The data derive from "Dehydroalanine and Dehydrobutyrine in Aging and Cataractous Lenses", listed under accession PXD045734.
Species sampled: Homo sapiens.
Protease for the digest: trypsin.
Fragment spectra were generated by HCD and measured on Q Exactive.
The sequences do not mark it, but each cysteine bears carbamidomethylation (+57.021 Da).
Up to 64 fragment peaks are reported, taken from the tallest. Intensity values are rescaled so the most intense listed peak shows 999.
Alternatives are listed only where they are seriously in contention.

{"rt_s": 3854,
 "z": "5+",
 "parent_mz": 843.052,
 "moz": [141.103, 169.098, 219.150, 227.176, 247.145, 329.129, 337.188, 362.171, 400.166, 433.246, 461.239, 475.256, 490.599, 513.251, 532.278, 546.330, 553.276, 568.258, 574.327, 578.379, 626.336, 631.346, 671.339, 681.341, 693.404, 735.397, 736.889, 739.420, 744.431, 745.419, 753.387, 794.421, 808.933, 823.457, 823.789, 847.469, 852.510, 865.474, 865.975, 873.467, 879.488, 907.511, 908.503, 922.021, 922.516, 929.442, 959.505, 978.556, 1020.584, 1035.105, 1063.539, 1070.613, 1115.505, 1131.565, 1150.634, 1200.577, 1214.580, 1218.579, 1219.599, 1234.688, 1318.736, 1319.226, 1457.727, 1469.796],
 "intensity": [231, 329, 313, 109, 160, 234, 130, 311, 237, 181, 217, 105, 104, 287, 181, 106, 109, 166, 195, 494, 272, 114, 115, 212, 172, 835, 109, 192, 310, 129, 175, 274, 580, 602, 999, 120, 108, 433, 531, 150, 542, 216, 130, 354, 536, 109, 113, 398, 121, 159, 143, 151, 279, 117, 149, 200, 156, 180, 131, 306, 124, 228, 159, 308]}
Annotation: 141.103 is PA-CO internal, 169.098 is PA internal, 219.150 is a2, 227.176 is LL internal, 247.145 is b2, 329.129 is PAC internal, 337.188 is PAPA internal, 362.171 is b3, 400.166 is APAC internal, 433.246 is a4, 461.239 is b4, 490.599 is y12+++, 513.251 is PACAL internal, 546.330 is a5, 568.258 is PAPACA internal, 574.327 is b5, 578.379 is y4, 626.336 is PACALL internal, 631.346 is b6, 693.404 is y5, 735.397 is y12++, 744.431 is b7, 808.933 is y13++, 823.457 is y21+++, 823.789 is y21+++ iso1, 865.474 is y14++, 865.975 is y14++ iso1, 873.467 is b8, 879.488 is y23+++, 922.021 is y15++, 922.516 is y15++ iso1, 959.505 is y7, 978.556 is y16++, 1035.105 is y17++, 1070.613 is y18++, 1131.565 is b10, 1150.634 is y19++, 1200.577 is b11-H2O, 1218.579 is b11, 1234.688 is y21++, 1318.736 is y23++, 1457.727 is b14-H2O, 1469.796 is y12
Leading candidate: FVDVLGLEEESLGSVPAPACALLLLFPLTAQHEN[+0.9840]FRKK selected as M+1
Reliability: fairly high
Modified residues: deamidation on N34; Theoretical neutral mass: 4209.2184 Da; Explained intensity: 79%; Protein match: Ubiquitin carboxyl-terminal hydrolase isozyme L1 (UCHL1, P09936); Measured neutral mass: 4210.224 Da (M+1 peak)